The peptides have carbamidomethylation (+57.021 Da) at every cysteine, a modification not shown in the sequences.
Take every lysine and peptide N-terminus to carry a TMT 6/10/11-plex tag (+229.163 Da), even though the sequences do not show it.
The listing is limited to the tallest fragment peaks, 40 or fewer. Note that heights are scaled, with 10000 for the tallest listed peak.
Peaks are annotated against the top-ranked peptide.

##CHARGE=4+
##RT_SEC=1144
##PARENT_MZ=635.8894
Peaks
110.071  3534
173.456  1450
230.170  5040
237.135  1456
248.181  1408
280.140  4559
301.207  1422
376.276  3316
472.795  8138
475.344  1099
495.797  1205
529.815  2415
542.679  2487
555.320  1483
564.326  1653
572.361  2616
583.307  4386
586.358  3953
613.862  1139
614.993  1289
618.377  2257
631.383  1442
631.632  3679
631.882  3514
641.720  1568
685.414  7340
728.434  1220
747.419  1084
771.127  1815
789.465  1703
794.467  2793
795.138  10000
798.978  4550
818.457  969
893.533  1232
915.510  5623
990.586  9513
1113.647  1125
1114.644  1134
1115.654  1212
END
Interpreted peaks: 376.28 y_1 +K, 618.38 y_3 +NQ, 747.42 y_4 +E, 818.46 y_5 +A, 915.51 y_6 +P, 685.41 y_8(2+) +PK, 798.98 y_10(2+) +NL, 472.80 b_4(2+), 529.82 b_5(2+) +N, 586.36 b_6(2+) +L, 542.68 b_8(3+) +PK, 641.72 b_11(3+) +PAE, 631.38 precursor-H2O(4+), 631.63 precursor-NH3(4+), 230.17 tag ion, 631.88 precursor-NH3(4+)+i
Candidates, best first:
  EKLDNLPKPAENQK | 99%
Molecular formula: C102[13C]16H198N24[15N]4O32 | Calculated mass: 2539.5145 Da | Precursor mass error: +5.5 ppm | Explained intensity: 49% | Backbone bonds with an ion: 8 of 13 | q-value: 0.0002 | Protein's organism: Homo sapiens | Residues whose order the peaks leave open: E1-D4, P7-K8, N12-Q13

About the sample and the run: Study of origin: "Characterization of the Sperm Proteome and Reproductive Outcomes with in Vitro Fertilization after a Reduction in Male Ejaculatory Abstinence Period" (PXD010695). Organism(s): Homo sapiens. Sample details: material: sperm from semen; clinical group: normal. The digesting enzyme was trypsin. Acquired on Orbitrap Fusion with HCD.